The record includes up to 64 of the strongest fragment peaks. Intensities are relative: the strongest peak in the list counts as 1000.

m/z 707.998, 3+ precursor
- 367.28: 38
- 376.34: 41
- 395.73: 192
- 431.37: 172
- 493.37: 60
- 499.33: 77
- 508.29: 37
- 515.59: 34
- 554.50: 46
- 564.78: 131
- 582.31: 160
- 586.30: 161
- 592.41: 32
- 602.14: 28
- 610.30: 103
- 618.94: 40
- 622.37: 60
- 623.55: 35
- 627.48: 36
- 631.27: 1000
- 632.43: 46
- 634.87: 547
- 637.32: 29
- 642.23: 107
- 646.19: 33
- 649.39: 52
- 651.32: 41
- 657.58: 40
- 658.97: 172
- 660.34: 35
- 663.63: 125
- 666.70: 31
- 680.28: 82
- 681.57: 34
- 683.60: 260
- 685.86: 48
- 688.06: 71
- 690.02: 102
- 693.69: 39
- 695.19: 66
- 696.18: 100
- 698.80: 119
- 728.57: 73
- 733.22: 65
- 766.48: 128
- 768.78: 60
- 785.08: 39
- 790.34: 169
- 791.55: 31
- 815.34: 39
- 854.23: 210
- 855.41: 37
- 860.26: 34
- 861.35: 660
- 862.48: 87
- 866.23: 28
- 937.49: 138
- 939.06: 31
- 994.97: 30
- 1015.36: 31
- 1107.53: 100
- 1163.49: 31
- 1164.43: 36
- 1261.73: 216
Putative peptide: [TMT6plex]-GDLAFGAPGPRPPS[Phospho]PFDD
Match confidence: 99%
Runners-up: none
Modified residues: a TMT 6/10/11-plex tag on the N-terminus and phosphorylation on S14; Molecular formula: C90[13C]4H138N22[15N]O31P; Monoisotopic mass: 2120.9771 Da; Cleavages seen: 10 of 17; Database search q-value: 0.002; Source protein: Mediator of RNA polymerase II transcription subunit 12 (MED12, Q93074); Taxon: Homo sapiens; Precursor neutral mass: 2120.972 Da; Termini: one end was not made by the enzyme; Residues whose order the peaks leave open: G1-A4, P10-R11, P13-F16
Fragment annotation:
mz,ion
631.27,y11²⁺
861.35,b7 or y16²⁺
634.87,b11²⁺
683.60,b12²⁺
854.23,y7
431.37,b7²⁺
790.34,b6
586.30,b4
582.31,y11-H3PO4²⁺
937.49,b16²⁺
766.48,b14-H3PO4²⁺
642.23,y5-H2O
1107.53,y9
695.19,y13²⁺
733.22,b5
768.78,y14²⁺
855.41,y7 iso1
508.29,b9²⁺
1164.43,y10
666.70,y12²⁺
1163.49,y11-H3PO4
1015.36,b9
994.97,b17²⁺

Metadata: In terms of species, the sample is from Homo sapiens. The protease used was trypsin. Spectra were acquired by CID fragmentation; the instrument was Orbitrap Fusion Lumos. Fragment masses are of low resolution, good to about 0.5 m/z.